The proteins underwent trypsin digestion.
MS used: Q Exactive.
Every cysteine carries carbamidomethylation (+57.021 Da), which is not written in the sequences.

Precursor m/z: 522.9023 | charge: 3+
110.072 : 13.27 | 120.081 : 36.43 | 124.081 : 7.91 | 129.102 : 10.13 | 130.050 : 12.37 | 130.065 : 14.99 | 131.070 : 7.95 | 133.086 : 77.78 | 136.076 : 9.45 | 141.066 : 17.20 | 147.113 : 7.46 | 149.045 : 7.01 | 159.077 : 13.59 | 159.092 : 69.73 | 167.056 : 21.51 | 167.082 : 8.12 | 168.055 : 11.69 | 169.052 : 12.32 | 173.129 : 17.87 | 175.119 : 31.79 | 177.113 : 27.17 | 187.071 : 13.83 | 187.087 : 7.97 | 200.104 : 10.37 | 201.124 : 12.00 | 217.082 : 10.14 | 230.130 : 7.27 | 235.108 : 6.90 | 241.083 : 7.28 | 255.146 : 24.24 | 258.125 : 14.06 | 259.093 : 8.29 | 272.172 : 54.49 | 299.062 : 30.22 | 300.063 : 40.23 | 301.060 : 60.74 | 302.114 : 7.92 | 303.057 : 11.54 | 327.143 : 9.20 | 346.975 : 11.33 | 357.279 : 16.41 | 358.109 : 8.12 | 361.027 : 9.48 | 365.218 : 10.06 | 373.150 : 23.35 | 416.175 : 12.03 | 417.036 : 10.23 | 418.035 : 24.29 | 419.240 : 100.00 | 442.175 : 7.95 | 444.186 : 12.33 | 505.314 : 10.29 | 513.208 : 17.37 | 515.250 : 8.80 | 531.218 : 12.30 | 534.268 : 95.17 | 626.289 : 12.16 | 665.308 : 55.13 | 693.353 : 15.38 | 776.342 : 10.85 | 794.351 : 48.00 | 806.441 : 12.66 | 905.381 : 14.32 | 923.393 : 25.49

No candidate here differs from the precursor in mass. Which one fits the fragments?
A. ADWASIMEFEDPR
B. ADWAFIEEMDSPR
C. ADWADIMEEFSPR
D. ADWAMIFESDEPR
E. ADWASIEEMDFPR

Candidate E.

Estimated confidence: almost certain
Interpreted peaks: 419.240 [y3] | 534.268 [y4] | 159.092 [imm(W)] | 665.308 [y5] | 272.172 [y2] | 794.351 [y6] | 120.081 [imm(F)] | 175.119 [y1] | 923.393 [y7] | 255.146 [y2-NH3] | 373.150 [b3] | 173.129 [SI-CO internal] | 513.208 [b5-H2O] | 905.381 [y7-H2O] | 258.125 [WA internal] | 187.071 [b2] | 159.077 [a2] | 444.186 [b4] | 531.218 [b5] | 626.289 [b6-H2O] | 201.124 [SI internal] | 776.342 [y6-H2O] | 259.093 [EE internal] | 302.114 [DW internal] | 241.083 [EE-H2O internal] | 230.130 [WA-CO internal]